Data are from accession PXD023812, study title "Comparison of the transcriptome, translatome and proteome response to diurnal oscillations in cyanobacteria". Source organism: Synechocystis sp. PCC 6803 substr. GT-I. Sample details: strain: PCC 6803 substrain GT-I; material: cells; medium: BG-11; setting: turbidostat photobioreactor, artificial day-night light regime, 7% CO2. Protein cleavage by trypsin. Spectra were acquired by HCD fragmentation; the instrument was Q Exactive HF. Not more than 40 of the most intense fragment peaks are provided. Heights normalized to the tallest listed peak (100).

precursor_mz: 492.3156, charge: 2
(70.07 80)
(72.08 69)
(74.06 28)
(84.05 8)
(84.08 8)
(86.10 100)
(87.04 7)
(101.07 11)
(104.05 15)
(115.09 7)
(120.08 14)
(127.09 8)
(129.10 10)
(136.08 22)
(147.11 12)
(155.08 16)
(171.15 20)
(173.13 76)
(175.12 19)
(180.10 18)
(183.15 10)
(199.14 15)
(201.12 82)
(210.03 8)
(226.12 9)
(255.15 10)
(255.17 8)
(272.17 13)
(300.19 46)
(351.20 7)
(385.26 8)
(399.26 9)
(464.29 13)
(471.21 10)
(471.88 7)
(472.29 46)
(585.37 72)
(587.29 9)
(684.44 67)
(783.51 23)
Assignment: SLVVLSIPR
Match confidence: firm
Modifications: none | Error: -0.9 ppm | Intensity explained: 74% | Bonds covered: 7 of 8 | Protein: Membrane bound protein LytR (lytR, P74136) | Stretches of unproven order: S1-L2
Fragment ions:
  86.10 immonium L/I
  201.12 b2
  70.07 immonium P
  173.13 a2
  585.37 y5
  72.08 immonium V
  684.44 y6
  300.19 b3
  472.29 y4
  783.51 y7
  171.15 int. VV-CO
  175.12 y1
  199.14 int. VV
  272.17 y2
  255.15 y2-NH3
  399.26 b4
  385.26 y3